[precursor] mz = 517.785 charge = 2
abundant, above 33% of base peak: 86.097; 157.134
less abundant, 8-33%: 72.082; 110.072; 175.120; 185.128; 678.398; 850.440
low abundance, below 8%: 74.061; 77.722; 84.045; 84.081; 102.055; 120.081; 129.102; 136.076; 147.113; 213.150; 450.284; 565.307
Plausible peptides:
* LAGDLDFKR: high, 99%
Modifications: none
Elemental formula: C46H75N13O14
Calculated monoisotopic mass: 1033.5556 Da
Matched intensity: 71%
Backbone bonds with an ion: 5 of 8
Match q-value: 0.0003
Neutral mass: 1033.555 Da
Labelled peaks: {"175.120": "y1", "450.284": "y3", "565.307": "y4", "678.398": "y5", "850.440": "y7", "185.128": "b2", "157.134": "a2", "84.081": "Imm-K-17", "86.097": "Imm-L/I", "120.081": "Imm-F"}

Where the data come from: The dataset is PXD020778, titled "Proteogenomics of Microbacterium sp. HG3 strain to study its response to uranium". The sample originates from Microbacterium sp. Experimental condition: strain: HG3. Protease: trypsin. Source instrument: Q Exactive HF.